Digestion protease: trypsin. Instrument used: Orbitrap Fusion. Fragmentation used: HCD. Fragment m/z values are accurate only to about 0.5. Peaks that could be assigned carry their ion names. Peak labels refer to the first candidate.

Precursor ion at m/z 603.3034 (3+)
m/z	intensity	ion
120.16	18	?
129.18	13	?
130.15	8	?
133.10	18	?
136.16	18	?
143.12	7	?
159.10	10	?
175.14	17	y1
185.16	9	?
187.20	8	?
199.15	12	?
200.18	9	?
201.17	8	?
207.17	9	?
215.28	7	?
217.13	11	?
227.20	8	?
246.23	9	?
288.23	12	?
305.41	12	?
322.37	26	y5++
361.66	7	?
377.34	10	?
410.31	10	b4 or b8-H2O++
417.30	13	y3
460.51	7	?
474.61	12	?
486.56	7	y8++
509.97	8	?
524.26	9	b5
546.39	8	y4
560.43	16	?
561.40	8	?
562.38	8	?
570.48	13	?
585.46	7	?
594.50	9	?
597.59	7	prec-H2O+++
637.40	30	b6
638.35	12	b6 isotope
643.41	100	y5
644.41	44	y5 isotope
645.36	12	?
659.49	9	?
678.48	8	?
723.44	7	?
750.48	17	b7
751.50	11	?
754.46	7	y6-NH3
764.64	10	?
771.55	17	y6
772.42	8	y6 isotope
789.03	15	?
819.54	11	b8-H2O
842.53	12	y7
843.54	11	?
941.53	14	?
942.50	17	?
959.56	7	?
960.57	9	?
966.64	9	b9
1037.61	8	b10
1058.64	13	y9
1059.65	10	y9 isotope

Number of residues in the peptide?
16 residues.

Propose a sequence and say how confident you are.
SGHQNLLSEAQPELER
Estimated probability: 99%